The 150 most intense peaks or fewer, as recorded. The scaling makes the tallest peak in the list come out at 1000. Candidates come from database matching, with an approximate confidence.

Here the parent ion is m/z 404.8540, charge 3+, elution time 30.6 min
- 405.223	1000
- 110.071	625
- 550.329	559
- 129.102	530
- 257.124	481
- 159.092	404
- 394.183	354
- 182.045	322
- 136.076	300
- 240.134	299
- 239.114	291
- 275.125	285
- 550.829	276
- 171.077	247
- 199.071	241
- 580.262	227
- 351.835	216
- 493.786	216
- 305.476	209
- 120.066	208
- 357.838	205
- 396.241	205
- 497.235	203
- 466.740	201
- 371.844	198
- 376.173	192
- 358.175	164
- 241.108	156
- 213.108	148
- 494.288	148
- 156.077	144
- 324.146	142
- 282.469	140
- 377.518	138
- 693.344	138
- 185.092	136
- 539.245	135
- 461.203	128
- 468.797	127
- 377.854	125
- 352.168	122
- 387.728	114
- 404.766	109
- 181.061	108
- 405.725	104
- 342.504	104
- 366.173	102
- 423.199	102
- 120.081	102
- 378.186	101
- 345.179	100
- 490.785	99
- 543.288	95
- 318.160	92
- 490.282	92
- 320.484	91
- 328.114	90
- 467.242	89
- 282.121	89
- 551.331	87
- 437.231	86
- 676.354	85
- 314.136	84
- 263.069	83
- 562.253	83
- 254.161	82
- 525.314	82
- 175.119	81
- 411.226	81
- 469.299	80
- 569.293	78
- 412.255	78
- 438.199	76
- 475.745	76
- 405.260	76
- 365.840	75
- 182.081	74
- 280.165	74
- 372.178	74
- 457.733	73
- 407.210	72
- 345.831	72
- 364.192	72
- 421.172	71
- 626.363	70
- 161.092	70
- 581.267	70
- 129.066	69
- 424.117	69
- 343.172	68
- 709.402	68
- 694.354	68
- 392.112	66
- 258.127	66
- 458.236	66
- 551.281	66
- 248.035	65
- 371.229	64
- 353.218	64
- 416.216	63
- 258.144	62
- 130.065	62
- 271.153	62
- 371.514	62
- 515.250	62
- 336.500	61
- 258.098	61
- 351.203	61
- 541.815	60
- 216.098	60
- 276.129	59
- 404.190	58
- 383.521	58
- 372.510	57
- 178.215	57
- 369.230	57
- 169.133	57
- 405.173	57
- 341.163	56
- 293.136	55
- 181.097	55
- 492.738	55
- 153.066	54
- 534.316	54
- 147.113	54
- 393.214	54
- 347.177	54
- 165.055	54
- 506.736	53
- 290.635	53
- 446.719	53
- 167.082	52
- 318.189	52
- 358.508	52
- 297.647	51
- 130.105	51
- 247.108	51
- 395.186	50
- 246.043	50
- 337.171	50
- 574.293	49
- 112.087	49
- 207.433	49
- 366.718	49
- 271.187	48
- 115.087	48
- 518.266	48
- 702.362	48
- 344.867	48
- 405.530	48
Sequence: DM(ox)EKIWHHT, 0.99
Modifications: oxidation on M2; Calculated monoisotopic mass: 1211.5393 Da; Cleavages seen: 7 of 8; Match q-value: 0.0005; Neutral mass: 1211.540 Da; Order not shown by the fragments: D1-M2
Interpreted peaks: 120.066 y1, 257.124 y2, 129.066 y2++, 394.183 y3, 580.262 y4, 290.635 y4++, 693.344 y5, 347.177 y5++, 411.226 y6++, 475.745 y7++, 263.069 b2, 392.112 b3, 239.114 y2-H2O, 376.173 y3-H2O, 562.253 y4-H2O, 466.740 y7-H2O++, 199.071 b2-CH4SO, 328.114 b3-CH4SO, 569.293 b5-CH4SO, 383.521 precursor-CH4SO+++, 353.218 internal EKI-H2O, 371.229 internal EKI, 437.231 internal IWH, 461.203 internal WHH, 518.266 internal M(ox)EKI, 110.071 imm H, 159.092 imm W, 258.127 y2 M+1, 395.186 y3 M+1, 467.242 y7-H2O++ M+1, 581.267 y4 M+1, 694.354 y5 M+1

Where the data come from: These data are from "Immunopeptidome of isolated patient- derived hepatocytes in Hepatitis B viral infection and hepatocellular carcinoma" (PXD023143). Sample organism: Homo sapiens. Experimental condition: extract: HLA-I bound peptides (immunoprecipitation). Protease: none. Tandem mass spectra were obtained on Orbitrap Fusion Lumos by means of HCD fragmentation.